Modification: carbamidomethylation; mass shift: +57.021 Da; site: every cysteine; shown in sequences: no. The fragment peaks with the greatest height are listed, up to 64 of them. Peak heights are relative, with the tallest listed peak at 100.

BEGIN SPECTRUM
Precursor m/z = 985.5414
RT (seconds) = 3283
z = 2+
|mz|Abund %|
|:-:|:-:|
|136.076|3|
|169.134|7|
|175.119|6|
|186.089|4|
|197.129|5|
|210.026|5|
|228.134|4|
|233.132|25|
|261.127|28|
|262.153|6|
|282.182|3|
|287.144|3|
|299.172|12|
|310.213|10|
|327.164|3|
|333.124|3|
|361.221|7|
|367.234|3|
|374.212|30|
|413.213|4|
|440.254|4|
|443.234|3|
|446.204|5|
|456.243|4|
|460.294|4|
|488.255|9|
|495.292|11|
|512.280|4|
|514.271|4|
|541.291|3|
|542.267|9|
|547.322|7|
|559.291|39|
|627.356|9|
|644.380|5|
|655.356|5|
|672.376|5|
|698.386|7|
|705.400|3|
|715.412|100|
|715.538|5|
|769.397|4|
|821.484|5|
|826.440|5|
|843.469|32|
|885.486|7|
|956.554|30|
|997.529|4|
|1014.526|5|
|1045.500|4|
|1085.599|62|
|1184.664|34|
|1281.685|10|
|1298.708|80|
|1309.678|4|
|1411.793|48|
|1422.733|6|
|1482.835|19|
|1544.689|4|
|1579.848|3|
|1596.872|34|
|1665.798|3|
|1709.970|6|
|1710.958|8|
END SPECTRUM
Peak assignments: 175.12 (y1), 186.09 (internal NA), 197.13 (b2-CH4SO), 228.13 (internal LN), 233.13 (a2), 261.13 (b2), 262.15 (y2), 299.17 (internal LNA), 310.21 (b3-CH4SO), 361.22 (y3), 374.21 (b3), 413.21 (internal NAIN), 456.24 (internal INVE), 488.26 (b4), 495.29 (b5-CH4SO), 542.27 (b5-NH3), 547.32 (y5), 559.29 (b5), 644.38 (a6), 655.36 (b6-NH3), 672.38 (b6), 698.39 (y7-NH3), 715.41 (y7), 769.40 (b7-NH3), 821.48 (b8-CH4SO), 826.44 (y8-NH3), 843.47 (y8), 885.49 (b8), 956.55 (y9), 1014.53 (b9), 1085.60 (y10), 1184.66 (y11), 1281.69 (y12-NH3), 1298.71 (y12), 1411.79 (y13), 1482.84 (y14), 1579.85 (y15-NH3), 1596.87 (y15), 1709.97 (y16)
Peptide: M[Oxidation]LLNAINVELQPASVVSR (99%)
Precursor error: +0.8 ppm
Explained intensity: 87%
Cleavages seen: 14 of 17
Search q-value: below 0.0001
Protein: Levodione reductase (FUG_LOCUS331711, A0A2H3HNZ4)
Location: 209-226
Species: Gibberella zeae
Order not shown by the fragments: M1-L2, P12-A13, S14-V15

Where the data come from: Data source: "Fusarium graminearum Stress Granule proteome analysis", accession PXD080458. The sample was taken from Fusarium graminearum. Conditions of this sample: extract: stress granule-enriched fraction. Enzyme used for proteolysis: trypsin. MS/MS acquired on Q Exactive.